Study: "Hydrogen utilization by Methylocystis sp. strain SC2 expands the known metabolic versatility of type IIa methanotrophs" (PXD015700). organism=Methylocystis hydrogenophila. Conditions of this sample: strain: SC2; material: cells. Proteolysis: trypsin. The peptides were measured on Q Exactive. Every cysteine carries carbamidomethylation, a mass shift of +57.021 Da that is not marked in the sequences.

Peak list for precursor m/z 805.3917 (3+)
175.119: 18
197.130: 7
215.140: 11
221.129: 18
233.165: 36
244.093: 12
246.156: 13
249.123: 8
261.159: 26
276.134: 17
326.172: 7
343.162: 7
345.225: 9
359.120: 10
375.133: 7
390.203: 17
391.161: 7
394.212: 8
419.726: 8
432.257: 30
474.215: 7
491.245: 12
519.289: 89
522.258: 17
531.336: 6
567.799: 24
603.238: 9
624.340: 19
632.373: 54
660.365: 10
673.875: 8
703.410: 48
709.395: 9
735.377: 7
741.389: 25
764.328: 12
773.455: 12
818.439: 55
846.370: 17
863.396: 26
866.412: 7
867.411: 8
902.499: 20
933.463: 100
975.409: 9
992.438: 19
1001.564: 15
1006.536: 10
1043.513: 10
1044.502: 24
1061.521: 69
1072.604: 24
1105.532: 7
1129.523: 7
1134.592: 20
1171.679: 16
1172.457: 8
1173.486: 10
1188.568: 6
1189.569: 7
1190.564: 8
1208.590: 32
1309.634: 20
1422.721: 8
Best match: LFEMENVELTFQDDALSSVAR (confident, 99%)
Molecular formula: C105H164N26O37S
Precursor mass error: +2.5 ppm
Explained intensity: 74%
Backbone bonds with an ion: 17 of 20
Fragment matches: 175.119 is y1, 197.130 is LT-H2O internal, 215.140 is LT internal, 221.129 is TF-CO internal, 233.165 is a2, 244.093 is EN internal, 246.156 is y2, 249.123 is TF internal, 261.159 is b2, 276.134 is FQ internal, 343.162 is ENV internal, 345.225 is y3, 359.120 is QDD internal, 375.133 is MEN internal, 390.203 is b3, 391.161 is FQD internal, 432.257 is y4, 519.289 is y5, 522.258 is y10-H2O 2+, 632.373 is y6, 703.410 is y7, 764.328 is b6, 818.439 is y8, 846.370 is b7-NH3, 863.396 is b7, 933.463 is y9, 975.409 is b8-NH3, 992.438 is b8, 1043.513 is y10-H2O, 1044.502 is y10-NH3, 1061.521 is y10, 1105.532 is b9, 1188.568 is b10-H2O, 1189.569 is b10-H2O iso1, 1190.564 is b10-H2O iso2, 1208.590 is y11, 1309.634 is y12, 1422.721 is y13